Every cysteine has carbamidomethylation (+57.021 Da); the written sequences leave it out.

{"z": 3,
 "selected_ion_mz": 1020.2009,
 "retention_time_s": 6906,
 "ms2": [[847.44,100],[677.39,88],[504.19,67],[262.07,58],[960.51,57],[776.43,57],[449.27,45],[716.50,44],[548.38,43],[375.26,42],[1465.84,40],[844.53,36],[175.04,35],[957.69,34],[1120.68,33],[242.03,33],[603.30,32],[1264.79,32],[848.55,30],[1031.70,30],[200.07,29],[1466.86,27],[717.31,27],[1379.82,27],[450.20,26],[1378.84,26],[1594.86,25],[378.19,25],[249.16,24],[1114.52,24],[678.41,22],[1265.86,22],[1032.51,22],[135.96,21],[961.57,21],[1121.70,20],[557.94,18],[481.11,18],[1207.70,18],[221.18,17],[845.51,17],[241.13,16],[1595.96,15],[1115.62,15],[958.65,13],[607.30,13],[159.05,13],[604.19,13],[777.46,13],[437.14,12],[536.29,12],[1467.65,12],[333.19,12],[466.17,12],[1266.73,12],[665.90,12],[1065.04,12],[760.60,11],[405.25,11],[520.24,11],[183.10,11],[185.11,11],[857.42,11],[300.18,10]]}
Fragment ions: [(135.96, "imm Y"), (175.04, "y_1"), (241.13, "b_2"), (262.07, "y_2"), (375.26, "y_3"), (378.19, "b_3"), (449.27, "b_4"), (481.11, "b_9²⁺"), (504.19, "y_4"), (548.38, "b_5"), (603.30, "y_5"), (604.19, "y_5 13C"), (677.39, "b_6"), (678.41, "b_6 13C"), (716.50, "y_6"), (717.31, "y_6 13C"), (776.43, "b_7"), (777.46, "b_7 13C"), (844.53, "y_7"), (845.51, "y_7 13C"), (847.44, "b_8"), (848.55, "b_8 13C"), (957.69, "y_8"), (958.65, "y_8 13C"), (960.51, "b_9"), (961.57, "b_9 13C"), (1031.70, "b_10"), (1032.51, "b_10 13C"), (1114.52, "b_11-H2O"), (1115.62, "b_11-H2O 13C"), (1120.68, "y_9"), (1121.70, "y_9 13C"), (1207.70, "y_10"), (1264.79, "y_11"), (1265.86, "y_11 13C"), (1378.84, "y_12"), (1379.82, "y_12 13C"), (1465.84, "y_13"), (1466.86, "y_13 13C"), (1594.86, "y_14"), (1595.96, "y_14 13C")]
Likeliest peptide: (+42.01)-VVHAVEVALATFNAESNGSYLQLVEISR [very likely, 90%]
Modified residues: acetylation on the N-terminus
Theoretical neutral mass: 3057.5771 Da
Error: +1.2 ppm
Backbone bonds with an ion: 23 of 27
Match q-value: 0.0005
Protein's organism: Bos taurus
Measured neutral mass: 3057.581 Da
Order not shown by the fragments: V1-V2, T11-A14

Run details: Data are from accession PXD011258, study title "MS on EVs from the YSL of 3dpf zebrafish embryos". The sample comes from Danio rerio. The protease here was trypsin. Recorded with HCD fragmentation (instrument: LTQ Orbitrap). Fragment masses are of low resolution, good to about 0.5 m/z.